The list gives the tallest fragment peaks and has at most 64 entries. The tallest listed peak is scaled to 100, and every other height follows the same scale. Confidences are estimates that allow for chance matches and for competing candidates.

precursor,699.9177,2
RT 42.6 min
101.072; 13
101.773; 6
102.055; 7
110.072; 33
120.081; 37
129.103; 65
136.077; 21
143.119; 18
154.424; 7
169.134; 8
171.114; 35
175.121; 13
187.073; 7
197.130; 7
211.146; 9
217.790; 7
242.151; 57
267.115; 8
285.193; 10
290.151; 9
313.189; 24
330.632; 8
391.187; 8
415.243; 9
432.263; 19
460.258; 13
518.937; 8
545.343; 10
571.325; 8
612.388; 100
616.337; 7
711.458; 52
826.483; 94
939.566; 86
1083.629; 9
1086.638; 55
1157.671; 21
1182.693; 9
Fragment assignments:
120.081 → imm(F)
143.119 → a2
169.134 → int. VP-CO
171.114 → b2
175.121 → y1
197.130 → int. VP
242.151 → b3
285.193 → a4
290.151 → int. AAF
313.189 → b4
432.263 → a5
460.258 → b5
612.388 → y6
711.458 → y7
826.483 → y8
939.566 → y9
1086.638 → y10
1157.671 → y11
ID: GLAAFLDVPVAAVR - strong, 90%
PTMs: none
Elemental formula: C65H107N17O17
Theoretical neutral mass: 1397.8031 Da
Error: +12.7 ppm
Intensity explained: 72%
Bonds covered: 8 of 13
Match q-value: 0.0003
Source protein: Envelope stress response membrane protein PspC (C3Y92_03515, A0A4P6HYF3)
Neutral mass: 1397.821 Da

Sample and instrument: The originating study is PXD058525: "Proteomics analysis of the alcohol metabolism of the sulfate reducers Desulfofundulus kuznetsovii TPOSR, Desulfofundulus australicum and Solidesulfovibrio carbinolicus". Enzyme: trypsin. Instrument: Orbitrap Exploris 480; fragmentation: HCD.